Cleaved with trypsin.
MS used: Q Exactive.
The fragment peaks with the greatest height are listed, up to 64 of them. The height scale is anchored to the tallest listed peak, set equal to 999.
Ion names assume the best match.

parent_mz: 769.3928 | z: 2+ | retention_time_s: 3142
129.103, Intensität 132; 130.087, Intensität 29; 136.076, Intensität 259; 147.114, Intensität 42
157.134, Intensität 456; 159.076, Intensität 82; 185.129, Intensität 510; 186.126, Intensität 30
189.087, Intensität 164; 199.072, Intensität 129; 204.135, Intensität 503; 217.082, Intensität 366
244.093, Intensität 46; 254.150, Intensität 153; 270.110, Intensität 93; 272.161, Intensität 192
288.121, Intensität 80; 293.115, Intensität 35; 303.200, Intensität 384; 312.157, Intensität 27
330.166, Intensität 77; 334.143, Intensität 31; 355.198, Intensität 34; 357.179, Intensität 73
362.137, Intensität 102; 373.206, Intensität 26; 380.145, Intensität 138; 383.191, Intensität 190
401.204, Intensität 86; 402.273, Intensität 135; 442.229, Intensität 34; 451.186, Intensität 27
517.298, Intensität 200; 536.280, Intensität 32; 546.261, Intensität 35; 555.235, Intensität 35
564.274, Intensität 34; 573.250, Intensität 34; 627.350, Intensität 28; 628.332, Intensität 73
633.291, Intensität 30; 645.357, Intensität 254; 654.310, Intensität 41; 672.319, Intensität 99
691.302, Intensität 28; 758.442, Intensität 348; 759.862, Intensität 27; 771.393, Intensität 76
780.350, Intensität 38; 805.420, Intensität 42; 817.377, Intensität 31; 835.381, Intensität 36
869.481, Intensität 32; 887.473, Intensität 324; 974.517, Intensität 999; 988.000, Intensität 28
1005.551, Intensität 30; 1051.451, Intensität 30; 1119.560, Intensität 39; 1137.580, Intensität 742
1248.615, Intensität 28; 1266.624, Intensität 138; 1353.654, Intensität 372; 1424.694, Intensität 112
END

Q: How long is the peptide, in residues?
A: The peptide has 14 residues.

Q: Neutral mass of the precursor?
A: 1536.771 Da [(m/z − 1.00728) × 2].

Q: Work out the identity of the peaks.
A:
m/z 974.517: y9+
m/z 1137.580: y10+
m/z 185.129: b2+
m/z 204.135: y2+
m/z 157.134: a2+
m/z 303.200: y3+
m/z 1353.654: y12+
m/z 217.082: SE internal
m/z 758.442: y7+
m/z 136.076: immonium Y
m/z 645.357: y6+
m/z 517.298: y5+
m/z 272.161: b3+
m/z 383.191: b4-H2O+
m/z 189.087: SE-CO internal
m/z 254.150: b3-H2O+
m/z 1266.624: y11+
m/z 380.145: SEY internal
m/z 402.273: y4+
m/z 129.103: y1-H2O+
m/z 199.072: SE-H2O internal
m/z 1424.694: y13+
m/z 362.137: SEY-H2O internal
m/z 270.110: ASE-H2O internal
m/z 401.204: b4+
m/z 159.076: AS internal
m/z 288.121: ASE internal
m/z 330.166: SEL internal
m/z 357.179: LQD internal
m/z 628.332: y6-NH3+
m/z 244.093: QD internal
m/z 147.114: y1+
m/z 1119.560: y10-H2O+
m/z 780.350: b7+
m/z 293.115: EY internal
m/z 546.261: b5-H2O+
m/z 442.229: QDVV internal
m/z 869.481: y8-H2O+
m/z 186.126: y2-H2O+
m/z 633.291: b6-H2O+
m/z 130.087: y1-NH3+
m/z 1248.615: y11-H2O+
m/z 627.350: y6-H2O+
m/z 451.186: ASEY internal
m/z 312.157: SEL-H2O internal
m/z 373.206: a4+

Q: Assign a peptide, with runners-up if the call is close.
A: LASEYSELQDVVGK
Estimated probability: 0.99

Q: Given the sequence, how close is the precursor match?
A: Calc. m/z 769.3909, error +2.5 ppm.